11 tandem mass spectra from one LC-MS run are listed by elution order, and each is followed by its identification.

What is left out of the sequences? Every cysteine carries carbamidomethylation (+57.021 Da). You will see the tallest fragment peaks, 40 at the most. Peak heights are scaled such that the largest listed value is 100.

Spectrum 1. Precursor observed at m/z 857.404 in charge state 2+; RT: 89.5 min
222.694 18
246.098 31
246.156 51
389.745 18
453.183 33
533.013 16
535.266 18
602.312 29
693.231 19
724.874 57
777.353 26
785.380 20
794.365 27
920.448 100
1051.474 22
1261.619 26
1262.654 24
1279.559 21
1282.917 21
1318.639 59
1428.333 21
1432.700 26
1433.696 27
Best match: GSHNGPLMPVSFEDAR, 90%
Modified residues: none; Intensity explained: 55%; Protein match: Fructose-1,6-bisphosphate aldolase/phosphatase (fbp, O67659)
Marked peaks:
* 246.16 = y2
* 453.18 = b5
* 785.38 = y14 2+
* 794.37 = b8
* 920.45 = y8
* 1051.47 = y9
* 1261.62 = y11
* 1318.64 = y12
* 1432.70 = y13
* 1433.70 = y13 13C

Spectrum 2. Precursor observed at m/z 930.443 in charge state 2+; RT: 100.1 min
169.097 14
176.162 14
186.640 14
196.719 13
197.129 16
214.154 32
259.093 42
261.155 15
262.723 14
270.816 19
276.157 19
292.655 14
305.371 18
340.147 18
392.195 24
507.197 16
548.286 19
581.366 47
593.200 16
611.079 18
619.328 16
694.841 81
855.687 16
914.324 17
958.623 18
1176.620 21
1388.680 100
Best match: EEVNPN(+0.98)GSVSNIAGVMNK, 85%
Modified residues: deamidation on N6; Intensity explained: 47%; Protein match: Phosphoribosylformylglycinamidine synthase subunit PurQ (purQ, O67190)
Marked peaks:
* 259.09 = b2
* 261.16 = y2
* 340.15 = b3-H2O
* 392.20 = y3
* 548.29 = y5
* 619.33 = y6
* 694.84 = y14 2+
* 1388.68 = y14

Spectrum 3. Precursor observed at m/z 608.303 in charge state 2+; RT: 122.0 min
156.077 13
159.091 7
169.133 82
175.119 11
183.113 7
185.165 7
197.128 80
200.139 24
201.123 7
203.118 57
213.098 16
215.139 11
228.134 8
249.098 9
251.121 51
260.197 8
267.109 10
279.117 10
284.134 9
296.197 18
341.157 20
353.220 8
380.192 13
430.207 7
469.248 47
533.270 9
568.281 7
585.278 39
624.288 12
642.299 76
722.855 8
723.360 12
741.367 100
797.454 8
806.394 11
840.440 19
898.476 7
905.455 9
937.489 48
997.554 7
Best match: FMPVVGPFGAGH, 99%
Modified residues: none; Intensity explained: 71%; Protein match: Bacteriocin (aq_1760, O67639)
Marked peaks:
* 156.08 = y1
* 169.13 = int. PV-CO
* 197.13 = int. PV
* 213.10 = y2
* 251.12 = a2
* 279.12 = b2
* 284.13 = y3
* 296.20 = int. PVV
* 341.16 = y4
* 353.22 = int. PVVG
* 430.21 = int. PFGAG
* 469.25 = y10 2+
* 585.28 = y6
* 642.30 = y7
* 741.37 = y8
* 840.44 = y9
* 937.49 = y10

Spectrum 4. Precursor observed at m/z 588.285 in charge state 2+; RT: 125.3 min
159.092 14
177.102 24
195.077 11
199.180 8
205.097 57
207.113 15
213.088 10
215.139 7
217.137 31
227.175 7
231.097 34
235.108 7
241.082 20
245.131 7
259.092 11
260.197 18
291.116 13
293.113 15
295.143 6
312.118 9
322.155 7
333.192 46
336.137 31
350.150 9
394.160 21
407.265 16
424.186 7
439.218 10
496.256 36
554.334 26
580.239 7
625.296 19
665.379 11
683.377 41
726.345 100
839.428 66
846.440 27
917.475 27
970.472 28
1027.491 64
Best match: FGMITEYWK selected as M+1, 99%
Modified residues: none; Intensity explained: 69%; Protein match: Cytochrome c peroxidase (cpx, O66533)
Marked peaks:
* 159.09 = immonium W
* 177.10 = a2
* 205.10 = b2
* 213.09 = int. TE-H2O
* 215.14 = int. IT
* 217.14 = int. MI-CO
* 231.10 = int. TE
* 245.13 = int. MI
* 293.11 = int. EY
* 322.16 = int. YW-CO
* 333.19 = y2
* 336.14 = b3
* 350.15 = int. YW
* 394.16 = int. TEY
* 496.26 = y3
* 580.24 = int. TEYW
* 625.30 = y4
* 726.35 = y5
* 839.43 = y6
* 970.47 = y7
* 1027.49 = y8

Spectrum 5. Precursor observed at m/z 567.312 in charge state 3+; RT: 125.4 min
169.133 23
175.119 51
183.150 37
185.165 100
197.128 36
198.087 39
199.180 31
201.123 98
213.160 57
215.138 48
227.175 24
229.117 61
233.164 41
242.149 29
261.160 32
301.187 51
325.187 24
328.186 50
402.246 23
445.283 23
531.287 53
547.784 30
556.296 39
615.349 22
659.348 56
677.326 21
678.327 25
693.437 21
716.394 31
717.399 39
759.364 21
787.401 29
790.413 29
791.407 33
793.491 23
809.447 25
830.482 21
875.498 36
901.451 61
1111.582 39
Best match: IVDIFPLNQQEQVR selected as M+1, 99%
Modified residues: none; Intensity explained: 40%; Protein match: Twitching motility protein PilT (pilT, O66950)
Marked peaks:
* 175.12 = y1
* 185.17 = a2
* 213.16 = b2
* 325.19 = int. PLN
* 328.19 = b3
* 402.25 = y3
* 531.29 = y4
* 547.78 = y9-NH3 2+
* 556.30 = y9 2+
* 659.35 = y5
* 787.40 = y6
* 901.45 = y7
* 1111.58 = y9

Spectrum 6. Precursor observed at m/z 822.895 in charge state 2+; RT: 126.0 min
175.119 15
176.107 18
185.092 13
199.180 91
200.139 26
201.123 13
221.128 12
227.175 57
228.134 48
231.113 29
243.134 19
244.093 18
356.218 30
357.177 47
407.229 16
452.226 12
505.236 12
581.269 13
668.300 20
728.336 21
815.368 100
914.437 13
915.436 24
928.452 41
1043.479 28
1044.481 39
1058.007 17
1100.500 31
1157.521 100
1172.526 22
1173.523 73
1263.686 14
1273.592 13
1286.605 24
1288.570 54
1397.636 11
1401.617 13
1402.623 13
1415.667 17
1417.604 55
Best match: INEIEEVFYENSR selected as M+3, 99%
Modified residues: none; Intensity explained: 38%; Protein match: Tryptophan--tRNA ligase (trpS, O67115)
Marked peaks:
* 175.12 = y1
* 200.14 = a2
* 228.13 = b2
* 357.18 = b3
* 505.24 = y4
* 668.30 = y5
* 815.37 = y6
* 914.44 = y7
* 915.44 = y7 13C
* 1043.48 = y8
* 1044.48 = y8 13C
* 1172.53 = y9
* 1173.52 = y9 13C
Another precursor seems to contribute: LIEMGGDISFENYR (2+), giving b2 227.18, b3 356.22, y3 452.23, y4 581.27, y5 728.34, y7 928.45, y9 1100.50, y10 1157.52, y11 1288.57, y12 1417.60

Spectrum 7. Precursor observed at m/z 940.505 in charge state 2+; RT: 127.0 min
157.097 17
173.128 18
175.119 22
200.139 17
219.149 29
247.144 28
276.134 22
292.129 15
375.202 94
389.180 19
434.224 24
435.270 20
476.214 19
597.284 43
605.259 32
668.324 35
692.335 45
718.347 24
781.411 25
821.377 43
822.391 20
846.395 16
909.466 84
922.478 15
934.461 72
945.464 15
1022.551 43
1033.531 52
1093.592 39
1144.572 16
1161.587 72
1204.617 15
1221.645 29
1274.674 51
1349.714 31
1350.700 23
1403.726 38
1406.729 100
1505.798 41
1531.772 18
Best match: VFQVGGAQAIGALAYGTEK, 90%
Modified residues: none; Intensity explained: 56%; Protein match: Histidinol dehydrogenase (hisD, O66976)
Marked peaks:
* 157.10 = int. VG
* 219.15 = a2
* 247.14 = b2
* 276.13 = int. FQ
* 292.13 = int. AYG
* 375.20 = b3
* 434.22 = y4
* 597.28 = y5
* 668.32 = y6
* 781.41 = y7
* 909.47 = y9
* 1022.55 = y10
* 1093.59 = y11
* 1204.62 = y12-NH3
* 1221.65 = y12
* 1274.67 = y13-H2O
* 1349.71 = y14
* 1406.73 = y15
* 1505.80 = y16

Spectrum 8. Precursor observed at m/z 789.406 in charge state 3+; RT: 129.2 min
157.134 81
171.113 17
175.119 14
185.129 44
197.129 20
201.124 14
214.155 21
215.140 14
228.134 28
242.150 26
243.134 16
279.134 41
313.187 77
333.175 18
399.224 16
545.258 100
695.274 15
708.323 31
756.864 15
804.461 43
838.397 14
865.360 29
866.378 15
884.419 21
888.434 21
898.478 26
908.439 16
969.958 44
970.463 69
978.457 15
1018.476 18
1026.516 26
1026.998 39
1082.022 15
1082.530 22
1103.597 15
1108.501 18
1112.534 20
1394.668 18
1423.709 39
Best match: AIQIYGGTHPTLGFSLYPDEGK selected as M+2, 90%
Modified residues: none; Intensity explained: 64%; Protein match: ADP-heptose:LPS heptosyltransferase (rfaC1, O67498)
Marked peaks:
* 157.13 = a2
* 171.11 = int. LG
* 185.13 = b2
* 197.13 = int. TL-H2O
* 201.12 = int. SL
* 214.16 = int. IQ-CO
* 215.14 = int. TL
* 242.15 = int. IQ
* 313.19 = b3
* 333.18 = y3
* 545.26 = y5
* 708.32 = y6
* 888.43 = y17 2+
* 908.44 = y8
* 969.96 = y18 2+
* 970.46 = y18 2+ 13C
* 1026.52 = y19 2+
* 1082.02 = y20-NH3 2+
* 1082.53 = y20-NH3 2+ 13C
* 1112.53 = y10
* 1423.71 = y13

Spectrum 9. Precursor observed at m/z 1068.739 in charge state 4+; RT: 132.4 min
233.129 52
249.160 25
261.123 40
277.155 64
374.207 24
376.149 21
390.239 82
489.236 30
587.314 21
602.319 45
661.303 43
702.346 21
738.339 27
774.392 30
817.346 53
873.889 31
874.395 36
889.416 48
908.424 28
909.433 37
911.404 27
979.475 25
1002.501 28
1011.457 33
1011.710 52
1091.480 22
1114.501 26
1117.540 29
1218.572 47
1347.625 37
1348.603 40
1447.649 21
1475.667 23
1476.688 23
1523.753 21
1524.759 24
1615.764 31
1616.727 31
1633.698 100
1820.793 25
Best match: LDPYLNVDAGTMSPYQHGEVYVTEDGAETDLDLGHYER selected as M+2, 85%
Modified residues: none; Intensity explained: 37%; Protein match: CTP synthase (pyrG, O67353)
Marked peaks:
* 374.21 = int. PYL
* 376.15 = int. DPY
* 489.24 = b4
* 587.31 = int. PYLNV
* 602.32 = b5
* 661.30 = y5
* 702.35 = int. PYLNVD
* 738.34 = y13 2+
* 774.39 = y6
* 889.42 = y7
* 1002.50 = y8
* 1091.48 = y19 2+
* 1117.54 = y9
* 1218.57 = y10
* 1347.63 = y11
* 1475.67 = y13
* 1820.79 = y16

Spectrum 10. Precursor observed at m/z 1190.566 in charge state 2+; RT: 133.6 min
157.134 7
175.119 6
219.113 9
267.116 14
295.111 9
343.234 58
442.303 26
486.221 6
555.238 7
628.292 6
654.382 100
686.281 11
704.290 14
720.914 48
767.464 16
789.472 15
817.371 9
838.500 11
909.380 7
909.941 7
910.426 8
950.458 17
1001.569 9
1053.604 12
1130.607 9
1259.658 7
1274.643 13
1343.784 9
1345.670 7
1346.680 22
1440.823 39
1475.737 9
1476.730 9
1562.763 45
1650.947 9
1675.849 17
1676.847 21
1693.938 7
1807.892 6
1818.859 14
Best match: ALGDESMISESEEYALPDVPVK selected as M+1, 99%
Modified residues: none; Intensity explained: 61%; Protein match: PilZ domain-containing protein (aq_1687, O67595)
Marked peaks:
* 157.13 = a2
* 343.23 = y3
* 442.30 = y4
* 486.22 = b5
* 555.24 = b6-H2O
* 654.38 = y6
* 686.28 = b7-H2O
* 704.29 = b7
* 767.46 = y7
* 817.37 = b8
* 838.50 = y8
* 1001.57 = y9
* 1130.61 = y10
* 1259.66 = y11
* 1346.68 = y12
* 1475.74 = y13
* 1476.73 = y13 13C
* 1562.76 = y14
* 1675.85 = y15
* 1676.85 = y15 13C

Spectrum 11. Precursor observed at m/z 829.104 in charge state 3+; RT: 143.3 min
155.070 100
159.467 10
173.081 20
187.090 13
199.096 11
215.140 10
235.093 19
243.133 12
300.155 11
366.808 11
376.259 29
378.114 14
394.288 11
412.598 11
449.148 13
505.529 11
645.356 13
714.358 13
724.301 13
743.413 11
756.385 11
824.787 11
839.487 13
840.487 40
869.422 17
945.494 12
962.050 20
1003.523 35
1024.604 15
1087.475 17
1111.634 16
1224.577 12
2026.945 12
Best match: MMDAIFVSVIEHSIAPPSVIATR selected as M+1, 90%
Modified residues: none; Intensity explained: 22%; Protein match: citrate synthase (unknown stereospecificity) (gltA, O66541)
Marked peaks:
* 235.09 = a2
* 300.16 = int. DAI
* 378.11 = b3
* 449.15 = b4
* 840.49 = y8
* 1024.60 = y10
* 1111.63 = y11

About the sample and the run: This one is from Aquifex aeolicus. Shotgun proteomic profiling of the chemolithoautotrophic hyperthermophile Aquifex aeolicus grown on hydrogen, thiosulfate and CO2, to check which carbon fixation enzymes (reverse TCA cycle, putative Wood-Ljungdahl-like pathway) are produced. These two runs are duplicate total-protein extracts prepared with the S-Trap method; there is no experimental contrast. Conditions of this sample: strain: VF5; material: cells; medium: SME mineral medium with thiosulfate under H2/CO2; time: late exponential phase; extract: total protein extract (5% SDS), S-Trap digestion. Proteolysis: trypsin. Instrument: Q Exactive (fragmentation by HCD).